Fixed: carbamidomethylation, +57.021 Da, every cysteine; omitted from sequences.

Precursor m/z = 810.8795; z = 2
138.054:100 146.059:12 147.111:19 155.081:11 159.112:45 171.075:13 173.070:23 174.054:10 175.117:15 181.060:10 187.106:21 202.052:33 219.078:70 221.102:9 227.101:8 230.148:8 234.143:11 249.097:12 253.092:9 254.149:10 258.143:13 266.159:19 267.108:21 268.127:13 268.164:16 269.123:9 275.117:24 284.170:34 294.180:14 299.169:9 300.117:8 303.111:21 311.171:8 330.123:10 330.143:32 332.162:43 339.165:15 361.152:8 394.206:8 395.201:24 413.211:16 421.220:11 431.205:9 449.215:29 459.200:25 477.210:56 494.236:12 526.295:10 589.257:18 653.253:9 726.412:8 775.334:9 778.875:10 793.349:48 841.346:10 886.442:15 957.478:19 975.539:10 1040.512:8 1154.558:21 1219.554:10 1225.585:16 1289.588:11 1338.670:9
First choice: AM[+15.9949]LANM[+15.9949]ACSLIEHK
Certainty: 99%
Not ruled out: n/a
Modified residues: oxidation on M2 and oxidation on M6; Share of listed intensity explained: 33%; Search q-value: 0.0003; Protein match: Large ribosomal subunit protein bL17 (rplQ, A5FN14); Residues: 19-32; Neutral mass: 1619.744 Da; Order taken from the database: A1-M2, A4-M6, S9-L10
Fragment assignments: y1 at 147.111, b2-CH4SO at 155.081, b2 at 219.078, y2-H2O at 266.159, b3-CH4SO at 268.164, y2 at 284.170, int. LAN at 299.169, b3 at 332.162, int. CSL at 361.152, y3-H2O at 395.201, y3 at 413.211, y4 at 526.295, y6 at 726.412, prec-CH4SO^2 at 778.875, y7 at 886.442, y8 at 957.478, y9-CH4SO at 1040.512, y10-CH4SO at 1154.558, y11-CH4SO at 1225.585, y11 at 1289.588, y12-CH4SO at 1338.670

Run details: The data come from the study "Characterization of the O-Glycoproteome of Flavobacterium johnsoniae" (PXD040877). The sample comes from Flavobacterium johnsoniae UW101. Sample conditions: strain: UW101; material: soluble fraction; extract: SDS-PAGE gel bands, trypsin digest. Proteins were cut into peptides with trypsin. These spectra were measured on Orbitrap Fusion Lumos.